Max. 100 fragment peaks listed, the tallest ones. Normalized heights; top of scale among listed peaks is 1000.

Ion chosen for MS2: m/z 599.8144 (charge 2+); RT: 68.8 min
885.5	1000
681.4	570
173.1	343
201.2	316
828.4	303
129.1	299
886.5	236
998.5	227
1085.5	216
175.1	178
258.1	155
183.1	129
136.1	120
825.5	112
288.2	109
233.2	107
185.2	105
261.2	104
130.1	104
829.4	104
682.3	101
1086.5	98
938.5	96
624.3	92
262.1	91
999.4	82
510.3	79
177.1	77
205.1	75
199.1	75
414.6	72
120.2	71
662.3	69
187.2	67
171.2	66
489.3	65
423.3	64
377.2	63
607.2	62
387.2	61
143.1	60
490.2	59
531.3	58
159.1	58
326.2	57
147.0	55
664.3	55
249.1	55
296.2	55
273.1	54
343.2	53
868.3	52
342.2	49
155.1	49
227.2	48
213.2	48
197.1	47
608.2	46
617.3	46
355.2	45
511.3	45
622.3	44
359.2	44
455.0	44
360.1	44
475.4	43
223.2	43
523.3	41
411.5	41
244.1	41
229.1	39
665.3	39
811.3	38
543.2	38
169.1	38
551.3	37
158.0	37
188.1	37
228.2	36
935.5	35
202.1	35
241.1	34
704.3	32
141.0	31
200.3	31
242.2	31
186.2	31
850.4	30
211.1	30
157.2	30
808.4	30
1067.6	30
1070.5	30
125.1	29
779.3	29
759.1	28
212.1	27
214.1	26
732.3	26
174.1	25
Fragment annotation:
mz,ion
175.1,y1
423.3,y3
510.3,y4
624.3,y5
681.4,y6
828.4,y7
885.5,y8
998.5,y9
1085.5,y10
201.2,b2
157.2,y1-H2O
664.3,y6-NH3
1067.6,y10-H2O
183.1,b2-H2O
296.2,b3-H2O
173.1,a2
343.2,a4
682.3,y6 13C
829.4,y7 13C
886.5,y8 13C
999.4,y9 13C
1086.5,y10 13C
Suggested sequence: LSLGFGNSTFR
Match confidence: firm
Other possibilities: none
Modifications: none; Monoisotopic mass: 1197.6142 Da; Mass error: +0.0 ppm; Explained intensity: 49%; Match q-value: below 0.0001; Source protein: ATP phosphoribosyltransferase (hisG, A0QZX1); Species: Mycolicibacterium smegmatis; Neutral mass: 1197.614 Da

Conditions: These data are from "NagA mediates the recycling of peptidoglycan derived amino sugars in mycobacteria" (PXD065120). Species: Mycolicibacterium smegmatis. Sample details: material: whole cells; medium: Middlebrook 7H9; time: mid-exponential phase (OD600 0.8); genotype: nagA deletion mutant. Proteins were proteolysed with trypsin. The mass spectrometer used for acquisition was Orbitrap Fusion. Fragment masses are of low resolution, good to about 0.5 m/z.